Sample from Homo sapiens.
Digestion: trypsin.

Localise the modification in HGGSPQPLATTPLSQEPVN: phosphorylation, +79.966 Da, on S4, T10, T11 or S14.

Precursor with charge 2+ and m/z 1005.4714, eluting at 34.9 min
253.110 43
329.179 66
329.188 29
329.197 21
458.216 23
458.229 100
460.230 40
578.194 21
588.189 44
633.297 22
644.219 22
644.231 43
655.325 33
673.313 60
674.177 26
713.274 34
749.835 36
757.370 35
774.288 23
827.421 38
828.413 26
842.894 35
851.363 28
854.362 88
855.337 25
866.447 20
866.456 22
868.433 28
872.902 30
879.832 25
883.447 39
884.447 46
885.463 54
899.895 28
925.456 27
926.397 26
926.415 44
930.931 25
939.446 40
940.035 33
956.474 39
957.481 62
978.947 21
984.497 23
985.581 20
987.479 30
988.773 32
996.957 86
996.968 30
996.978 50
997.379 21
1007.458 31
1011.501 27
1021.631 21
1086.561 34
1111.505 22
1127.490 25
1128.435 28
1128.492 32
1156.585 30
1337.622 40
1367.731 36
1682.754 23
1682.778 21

There is a fit between b6 at 644.219, b8 at 854.362 and y11 at 1156.585 and S4, and none between b6 at 644.219, b8 at 854.362 and y11 at 1156.585 and T10. Placement on S4 fits b8 at 854.362, y9 at 984.497 and y11 at 1156.585; placement on T11 does not. Judged by y6 at 673.313, b8 at 854.362 and b13 at 1337.622, the fit is to S4 and not to S14. Site: S4. Peptide: HGGS[+79.9663]PQPLATTPLSQEPVN.

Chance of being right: 99%
Annotated peaks: y3 (329.179), y4 (458.229), y6 (673.313), y8 (883.447), y9 (984.497), y11 (1156.585), b6 (644.219), b8 (854.362), b11 (1127.490), b13 (1337.622), b18^2+ (939.446), b9-98 (827.421), b18-17^2+ (930.931), prec-98^2+ (956.474), prec-17^2+ (996.957), b11 13C (1128.492)